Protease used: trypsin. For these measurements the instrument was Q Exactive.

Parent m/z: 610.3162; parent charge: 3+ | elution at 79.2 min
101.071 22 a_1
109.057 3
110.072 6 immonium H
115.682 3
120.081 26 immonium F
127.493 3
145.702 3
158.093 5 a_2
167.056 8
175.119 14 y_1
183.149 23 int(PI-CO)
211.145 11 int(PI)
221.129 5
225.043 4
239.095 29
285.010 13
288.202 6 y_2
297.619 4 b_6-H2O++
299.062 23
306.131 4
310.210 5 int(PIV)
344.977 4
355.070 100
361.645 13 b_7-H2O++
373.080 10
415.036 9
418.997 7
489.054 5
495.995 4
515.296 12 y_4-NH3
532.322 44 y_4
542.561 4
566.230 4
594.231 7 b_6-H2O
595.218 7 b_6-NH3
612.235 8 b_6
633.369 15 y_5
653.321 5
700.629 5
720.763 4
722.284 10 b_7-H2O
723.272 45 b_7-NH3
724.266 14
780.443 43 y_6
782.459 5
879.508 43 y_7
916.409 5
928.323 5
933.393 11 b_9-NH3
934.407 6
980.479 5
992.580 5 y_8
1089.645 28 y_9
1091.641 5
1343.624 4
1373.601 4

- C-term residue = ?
  The residue is arginine (R).

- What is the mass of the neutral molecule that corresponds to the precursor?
  1827.927 Da, the result of (m/z minus 1.00728) times 3.

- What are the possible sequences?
  QGDSSHQPIVFTPFLR
ID confidence: 0.99
Runners-up: none close

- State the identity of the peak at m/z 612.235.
  m/z 612.235 is identified as b_6, representing the first 6 residues (QGDSSH), charge 1+.

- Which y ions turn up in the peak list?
  y1, y2, y4, y5, y6, y7, y8 and y9.